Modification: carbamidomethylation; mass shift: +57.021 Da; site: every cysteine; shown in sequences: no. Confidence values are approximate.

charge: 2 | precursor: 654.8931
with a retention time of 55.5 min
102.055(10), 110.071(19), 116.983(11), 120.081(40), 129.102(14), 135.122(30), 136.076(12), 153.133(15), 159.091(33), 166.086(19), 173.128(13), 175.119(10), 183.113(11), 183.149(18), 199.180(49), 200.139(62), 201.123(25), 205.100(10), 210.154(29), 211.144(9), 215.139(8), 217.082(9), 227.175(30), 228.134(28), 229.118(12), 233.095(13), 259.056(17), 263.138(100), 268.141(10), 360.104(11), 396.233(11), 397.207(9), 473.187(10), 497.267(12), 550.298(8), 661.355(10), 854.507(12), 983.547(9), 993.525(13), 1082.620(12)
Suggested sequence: LIVEGAVVEFVK(+6) (confidence 0.65)
Assignments: 102.055 -> imm(E); 120.081 -> imm(F); 135.122 -> y1-H2O; 153.133 -> y1; 199.180 -> a2; 227.175 -> b2; 228.134 -> internal GAV; 854.507 -> y8; 983.547 -> y9; 1082.620 -> y10

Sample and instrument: The specimen is from Mus musculus. Experimental condition: treatment: pulsed SILAC heavy lysine diet. Enzyme: trypsin. MS2 fragmentation method: HCD.